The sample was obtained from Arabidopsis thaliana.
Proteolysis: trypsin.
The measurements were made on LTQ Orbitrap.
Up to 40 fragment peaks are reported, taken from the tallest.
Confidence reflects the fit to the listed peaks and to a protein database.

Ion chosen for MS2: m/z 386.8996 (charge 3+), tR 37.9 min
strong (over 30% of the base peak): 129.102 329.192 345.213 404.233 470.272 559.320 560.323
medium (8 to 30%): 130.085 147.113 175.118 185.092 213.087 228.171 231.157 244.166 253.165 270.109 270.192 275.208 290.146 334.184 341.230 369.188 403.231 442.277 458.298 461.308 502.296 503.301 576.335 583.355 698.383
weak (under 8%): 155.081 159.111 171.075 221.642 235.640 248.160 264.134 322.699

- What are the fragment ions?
  147.113 [y1], 275.208 [y2], 461.308 [y4], 231.157 [y4++], 576.335 [y5], 345.213 [y6++], 270.192 [b2], 341.230 [b3], 470.272 [b4], 235.640 [b4++], 583.355 [b5], 698.383 [b6], 129.102 [y1-H2O], 130.085 [y1-NH3], 253.165 [b2-NH3], 442.277 [a4]

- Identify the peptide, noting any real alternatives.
  LRAEIDSVKK, 99%

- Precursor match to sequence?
  The m/z calculates to 386.8996, so the error is +0.1 ppm.

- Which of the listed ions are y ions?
  y1, y2, y4, y5 and y6.

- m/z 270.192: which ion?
  At m/z 270.192 the ion is b2, which denotes the first 2 residues (LR), charge 1+.

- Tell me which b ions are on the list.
  b2, b3, b4, b5 and b6.